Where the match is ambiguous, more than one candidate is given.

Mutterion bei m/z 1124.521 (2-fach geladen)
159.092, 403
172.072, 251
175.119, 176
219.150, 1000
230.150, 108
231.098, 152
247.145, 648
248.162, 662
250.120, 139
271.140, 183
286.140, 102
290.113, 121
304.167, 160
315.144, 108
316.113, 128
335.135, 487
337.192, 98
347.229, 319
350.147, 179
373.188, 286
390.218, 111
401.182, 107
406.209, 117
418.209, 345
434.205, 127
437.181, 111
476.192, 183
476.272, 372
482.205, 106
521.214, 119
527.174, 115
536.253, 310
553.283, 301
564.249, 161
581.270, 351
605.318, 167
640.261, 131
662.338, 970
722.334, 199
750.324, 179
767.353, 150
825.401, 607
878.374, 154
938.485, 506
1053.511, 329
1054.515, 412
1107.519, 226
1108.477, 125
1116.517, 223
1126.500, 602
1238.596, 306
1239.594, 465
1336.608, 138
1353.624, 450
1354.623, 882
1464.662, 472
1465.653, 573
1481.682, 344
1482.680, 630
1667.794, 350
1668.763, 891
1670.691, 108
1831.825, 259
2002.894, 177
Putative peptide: FVGNYWQDNADLYGEEVTK, 99%
Modified residues: none; Formula: C102H142N24O34; Share of listed intensity explained: 64%; Backbone bonds with an ion: 15 of 18; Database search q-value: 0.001; Observed mass: 2247.027 Da; Residues whose order the peaks leave open: F1-V2, N9-A10, T18-K19
Fragment ions:
248.162 y2
347.229 y3
476.272 y4
605.318 y5
662.338 y6
825.401 y7
938.485 y8
1053.511 y9
1238.596 y11
1353.624 y12
1481.682 y13
247.145 b2
304.167 b3
418.209 b4
581.270 b5
767.353 b6
230.150 y2-H2O
1107.519 y10-NH3
1336.608 y12-NH3
1464.662 y13-NH3
401.182 b4-NH3
564.249 b5-NH3
750.324 b6-NH3
219.150 a2
553.283 a5
172.072 int GN
271.140 int VGN
315.144 int WQ
316.113 int GEE
335.135 int GNY
434.205 int VGNY
521.214 int GNYW
159.092 imm(W)
1054.515 y9 isotope
1239.594 y11 isotope
1465.653 y13-NH3 isotope

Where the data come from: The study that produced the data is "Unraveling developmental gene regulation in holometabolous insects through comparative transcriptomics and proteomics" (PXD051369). Sample organism: Bombyx mori. The sample: material: whole animal; time: pupa, day 3 post-pupation; stage: pupa. Proteins were proteolysed with trypsin. Fragmentation by HCD; spectra measured on Orbitrap Exploris 480.